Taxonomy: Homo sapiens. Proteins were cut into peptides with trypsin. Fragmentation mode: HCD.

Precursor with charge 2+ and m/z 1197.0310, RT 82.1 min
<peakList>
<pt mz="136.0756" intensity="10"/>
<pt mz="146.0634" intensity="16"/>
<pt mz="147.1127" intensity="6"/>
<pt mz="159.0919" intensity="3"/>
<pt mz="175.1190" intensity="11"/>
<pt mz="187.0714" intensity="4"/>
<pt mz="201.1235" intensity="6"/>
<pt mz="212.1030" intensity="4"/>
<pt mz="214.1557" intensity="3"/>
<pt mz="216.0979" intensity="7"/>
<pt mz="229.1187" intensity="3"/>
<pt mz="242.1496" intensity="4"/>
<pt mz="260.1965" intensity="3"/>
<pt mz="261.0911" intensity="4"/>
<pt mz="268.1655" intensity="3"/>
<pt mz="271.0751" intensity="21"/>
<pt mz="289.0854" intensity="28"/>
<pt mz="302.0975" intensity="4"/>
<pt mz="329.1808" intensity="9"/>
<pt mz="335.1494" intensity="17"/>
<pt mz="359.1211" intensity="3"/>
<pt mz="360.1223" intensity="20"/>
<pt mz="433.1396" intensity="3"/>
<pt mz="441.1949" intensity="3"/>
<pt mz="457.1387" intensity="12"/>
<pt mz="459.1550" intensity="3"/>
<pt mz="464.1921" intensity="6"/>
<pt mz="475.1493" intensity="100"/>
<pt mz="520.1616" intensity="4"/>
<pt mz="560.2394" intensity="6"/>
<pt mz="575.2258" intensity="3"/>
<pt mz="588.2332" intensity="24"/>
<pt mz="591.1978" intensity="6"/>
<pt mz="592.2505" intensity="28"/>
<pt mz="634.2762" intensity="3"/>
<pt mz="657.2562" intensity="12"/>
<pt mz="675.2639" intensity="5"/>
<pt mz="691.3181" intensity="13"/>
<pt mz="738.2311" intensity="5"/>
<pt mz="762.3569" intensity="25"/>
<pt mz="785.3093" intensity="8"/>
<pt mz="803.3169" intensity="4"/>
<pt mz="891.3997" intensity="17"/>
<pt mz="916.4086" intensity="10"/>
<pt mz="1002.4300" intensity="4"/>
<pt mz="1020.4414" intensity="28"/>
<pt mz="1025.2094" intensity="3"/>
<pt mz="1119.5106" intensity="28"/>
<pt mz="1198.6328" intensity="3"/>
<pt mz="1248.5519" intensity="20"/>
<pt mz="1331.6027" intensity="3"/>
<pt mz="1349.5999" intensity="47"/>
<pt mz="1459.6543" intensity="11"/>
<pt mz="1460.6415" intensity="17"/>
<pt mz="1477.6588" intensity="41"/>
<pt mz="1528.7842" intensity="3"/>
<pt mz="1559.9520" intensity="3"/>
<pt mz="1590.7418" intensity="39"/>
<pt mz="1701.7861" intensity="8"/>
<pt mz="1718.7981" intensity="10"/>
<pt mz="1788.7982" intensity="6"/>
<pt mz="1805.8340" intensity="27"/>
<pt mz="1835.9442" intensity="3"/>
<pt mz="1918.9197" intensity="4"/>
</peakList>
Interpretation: (ac)-MDADLSQLQTEVEEAVQEC(cam)R (0.99)
Elemental formula: C96H157N27O40S2; Precursor error: -2.0 ppm; Cleavages seen: 18 of 19; Protein: Myosin-7 (MYH7, P12883); Protein positions: 1730-1749; Protein's organism: Homo sapiens; Neutral mass: 2392.047 Da; Residues whose order the peaks leave open: M1-D2
Labelled peaks:
| m/z | ion |
|---|---|
| 175.1190 | y1 +R |
| 335.1494 | y2 +C(cam) |
| 464.1921 | y3 +E |
| 592.2505 | y4 +Q |
| 691.3181 | y5 +V |
| 762.3569 | y6 +A |
| 891.3997 | y7 +E |
| 1020.4414 | y8 +E |
| 1119.5106 | y9 +V |
| 1248.5519 | y10 +E |
| 1349.5999 | y11 +T |
| 1477.6588 | y12 +Q |
| 1590.7418 | y13 +L |
| 1718.7981 | y14 +Q |
| 1805.8340 | y15 +S |
| 1918.9197 | y16 +L |
| 289.0854 | b2 +(ac)-MD |
| 360.1223 | b3 +A |
| 475.1493 | b4 +D |
| 588.2332 | b5 +L |
| 675.2639 | b6 +S |
| 803.3169 | b7 +Q |
| 916.4086 | b8 +L |
| 575.2258 | y4-NH3 |
| 1002.4300 | y8-H2O |
| 1459.6543 | y12-H2O |
| 1460.6415 | y12-NH3 |
| 1701.7861 | y14-NH3 |
| 1788.7982 | y15-NH3 |
| 271.0751 | b2-H2O |
| 457.1387 | b4-H2O |
| 657.2562 | b6-H2O |
| 785.3093 | b7-H2O |
| 146.0634 | a1 |
| 261.0911 | a2 |
| 560.2394 | a5 |
| 187.0714 | DA internal |
| 201.1235 | LS internal |
| 214.1557 | QL-CO internal |
| 216.0979 | SQ internal |
| 229.1187 | DL internal |
| 242.1496 | QL internal |
| 302.0975 | DAD internal |
| 329.1808 | LSQ internal |